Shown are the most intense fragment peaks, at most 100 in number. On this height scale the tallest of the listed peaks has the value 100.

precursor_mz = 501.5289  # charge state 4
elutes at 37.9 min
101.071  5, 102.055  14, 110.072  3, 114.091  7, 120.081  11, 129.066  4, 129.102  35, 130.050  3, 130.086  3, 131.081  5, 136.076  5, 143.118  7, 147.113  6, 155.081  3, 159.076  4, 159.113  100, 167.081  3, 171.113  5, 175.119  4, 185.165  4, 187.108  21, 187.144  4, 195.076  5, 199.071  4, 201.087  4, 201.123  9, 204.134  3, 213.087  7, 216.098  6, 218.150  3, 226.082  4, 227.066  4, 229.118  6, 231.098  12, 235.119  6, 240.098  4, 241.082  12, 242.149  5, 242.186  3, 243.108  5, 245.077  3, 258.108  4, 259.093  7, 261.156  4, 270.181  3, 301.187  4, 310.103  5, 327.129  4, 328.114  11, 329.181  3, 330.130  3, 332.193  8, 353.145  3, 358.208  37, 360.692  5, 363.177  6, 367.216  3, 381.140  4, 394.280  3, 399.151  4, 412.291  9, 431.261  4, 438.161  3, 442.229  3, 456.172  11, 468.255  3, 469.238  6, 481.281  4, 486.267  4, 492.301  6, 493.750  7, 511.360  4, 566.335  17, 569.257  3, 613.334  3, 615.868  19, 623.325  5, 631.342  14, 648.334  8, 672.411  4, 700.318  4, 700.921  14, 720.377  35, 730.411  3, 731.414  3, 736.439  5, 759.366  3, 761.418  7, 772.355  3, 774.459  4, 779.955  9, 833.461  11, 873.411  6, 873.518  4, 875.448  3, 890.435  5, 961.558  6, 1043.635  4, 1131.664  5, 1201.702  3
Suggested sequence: SVEESAGLVGLKLPHQPGGK 99%
Error: +0.9 ppm
Intensity explained: 65%
Cleavages seen: 16 of 19
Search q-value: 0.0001
Species: Homo sapiens
Neutral mass: 2002.086 Da
Interpreted peaks:
* 147.11 = y1
* 204.13 = y2
* 261.16 = y3
* 131.08 = y3^2
* 358.21 = y4
* 486.27 = y5
* 623.33 = y6
* 720.38 = y7
* 360.69 = y7^2
* 833.46 = y8
* 961.56 = y9
* 481.28 = y9^2
* 1131.66 = y11
* 566.34 = y11^2
* 615.87 = y12^2
* 672.41 = y13^2
* 700.92 = y14^2
* 736.44 = y15^2
* 779.96 = y16^2
* 187.11 = b2
* 129.10 = y1-H2O
* 130.09 = y1-NH3
* 469.24 = y5-NH3
* 159.11 = a2
* 129.07 = int AG
* 143.12 = int GL-CO
* 155.08 = int PG
* 159.08 = int SA
* 171.11 = int GL
* 201.12 = int VE-CO
* 216.10 = int SAG
* 229.12 = int VE
* 231.10 = int EE-CO
* 235.12 = int PH
* 241.08 = int EE-H2O
* 242.19 = int LK
* 259.09 = int EE
* 270.18 = int GLV
* 329.18 = int SAGL
* 363.18 = int PHQ
* 412.29 = int GLKL
* 101.07 = immonium Q
* 102.06 = immonium E
* 110.07 = immonium H
Likely also present: LQEAEEAVEAVNAK/3 at m/z 500.92, with y2 218.15, b2 242.15, y3 332.19, y4 431.26, b4 442.23, y6 631.34, b6 700.32, y7 730.41

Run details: Species of origin: Homo sapiens. Sample conditions: material: right atrium biopsy; clinical group: mitral valve regurgitation; fraction: 2. Protease for the digest: trypsin. MS instrument: Q Exactive | fragmentation: HCD.